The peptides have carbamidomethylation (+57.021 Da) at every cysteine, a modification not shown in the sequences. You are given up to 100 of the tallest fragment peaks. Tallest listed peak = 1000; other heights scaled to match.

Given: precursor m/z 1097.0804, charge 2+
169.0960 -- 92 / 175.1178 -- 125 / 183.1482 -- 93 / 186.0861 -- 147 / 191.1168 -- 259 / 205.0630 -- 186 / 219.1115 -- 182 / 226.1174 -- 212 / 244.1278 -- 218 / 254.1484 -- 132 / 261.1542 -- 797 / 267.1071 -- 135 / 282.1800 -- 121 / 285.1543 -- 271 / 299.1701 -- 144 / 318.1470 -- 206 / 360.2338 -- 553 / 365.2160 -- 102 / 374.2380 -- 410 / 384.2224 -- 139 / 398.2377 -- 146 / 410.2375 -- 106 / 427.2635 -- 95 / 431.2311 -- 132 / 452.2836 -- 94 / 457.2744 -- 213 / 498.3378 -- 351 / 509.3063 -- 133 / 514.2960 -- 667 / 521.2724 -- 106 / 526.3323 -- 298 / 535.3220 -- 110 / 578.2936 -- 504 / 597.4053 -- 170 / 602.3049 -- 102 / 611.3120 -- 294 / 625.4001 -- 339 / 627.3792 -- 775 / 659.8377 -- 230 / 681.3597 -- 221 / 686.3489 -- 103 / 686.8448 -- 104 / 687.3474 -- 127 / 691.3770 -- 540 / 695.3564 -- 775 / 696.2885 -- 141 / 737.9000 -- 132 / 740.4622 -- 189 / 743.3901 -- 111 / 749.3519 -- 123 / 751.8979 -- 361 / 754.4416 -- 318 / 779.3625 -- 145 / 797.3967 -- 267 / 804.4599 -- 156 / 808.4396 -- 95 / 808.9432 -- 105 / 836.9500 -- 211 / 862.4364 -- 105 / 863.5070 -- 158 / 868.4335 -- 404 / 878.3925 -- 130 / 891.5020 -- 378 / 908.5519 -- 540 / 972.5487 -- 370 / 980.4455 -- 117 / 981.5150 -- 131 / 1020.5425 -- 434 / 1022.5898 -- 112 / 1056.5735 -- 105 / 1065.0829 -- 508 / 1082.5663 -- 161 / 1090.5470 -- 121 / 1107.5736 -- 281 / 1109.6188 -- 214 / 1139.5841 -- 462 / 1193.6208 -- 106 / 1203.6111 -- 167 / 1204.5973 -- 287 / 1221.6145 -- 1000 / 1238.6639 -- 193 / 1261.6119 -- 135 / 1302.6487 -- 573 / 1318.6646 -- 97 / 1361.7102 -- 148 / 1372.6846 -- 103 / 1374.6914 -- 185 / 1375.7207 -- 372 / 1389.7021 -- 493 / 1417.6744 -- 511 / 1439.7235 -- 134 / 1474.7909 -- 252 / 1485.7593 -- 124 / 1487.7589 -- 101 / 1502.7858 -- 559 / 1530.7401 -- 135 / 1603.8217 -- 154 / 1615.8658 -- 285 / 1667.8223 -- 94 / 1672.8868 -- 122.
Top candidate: KLGQVVEHESNPAILGM[Oxidation]INK
ID confidence: almost certain
Modified residues: oxidation on M17; Theoretical neutral mass: 2192.1623 Da; Mass error: -7.3 ppm; Matched intensity: 75%; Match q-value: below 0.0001; Stretches of unproven order: K1-Q4, N19-K20
Identified fragments: 1221.6145 b11; 261.1542 y2; 627.3792 y6-CH4SO; 695.3564 b13^2+; 514.2960 y5-CH4SO; 1502.7858 b14; 691.3770 y6; 908.5519 y9-CH4SO; 1065.0829 prec-CH4SO^2+; 578.2936 y5; 1389.7021 b13; 1020.5425 b9; 374.2380 y3; 891.5020 b8; 1375.7207 y13-CH4SO; 972.5487 y9; 751.8979 b14^2+; 498.3378 a5; 625.4001 b6; 754.4416 b7; 526.3323 b5; 611.3120 b11^2+; 1204.5973 b11-NH3; 1615.8658 b15; 1107.5736 b10; 285.1543 GQV internal; 1474.7909 a14; 659.8377 b12^2+; 244.1278 y2-NH3; 1109.6188 y11-CH4SO; 457.2744 y4-CH4SO; 836.9500 b16^2+; 318.1470 LGM[Oxidation] internal; 1238.6639 y12-CH4SO; 740.4622 y7-CH4SO; 205.0630 GM[Oxidation] internal; 597.4053 a6; 1203.6111 b11-H2O; 863.5070 a8; 804.4599 y7; 1361.7102 a13; 186.0861 GQ internal; 398.2377 LGQV internal; 299.1701 LGQ internal; 384.2224 GQVV internal; 267.1071 EH internal; 1439.7235 y13; 509.3063 b5-NH3; 431.2311 ILGM[Oxidation] internal; 687.3474 b13-NH3^2+ M+1; 1485.7593 b14-NH3; 1672.8868 b16; 1090.5470 b10-NH3; 282.1800 b3-NH3; 1022.5898 y10-CH4SO; 743.3901 b14-NH3^2+; 521.2724 y4; 410.2375 b4-NH3; 1193.6208 a11; 808.9432 b15^2+ M+1; 686.8448 b13-NH3^2+; 686.3489 b13-H2O^2+; 1372.6846 b13-NH3; 602.3049 b11-H2O^2+; 1318.6646 b12; 427.2635 b4; 808.4396 b15^2+; 452.2836 PAILG internal; 1667.8223 y15; 169.0960 PA internal

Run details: Source species: Flavobacterium johnsoniae UW101. The study characterises the O-glycoproteome of the gliding Bacteroidota bacterium Flavobacterium johnsoniae, identifying glycosylation sites and the major glycan structure. Cells were fractionated into membrane (cell envelope), soluble and culture fluid fractions. Each fraction was separated by SDS-PAGE into 12 bands and analysed. The sample: strain: UW101; material: soluble fraction; extract: SDS-PAGE gel bands, trypsin digest. The proteins had been digested by trypsin. The measurements were made on Orbitrap Fusion Lumos.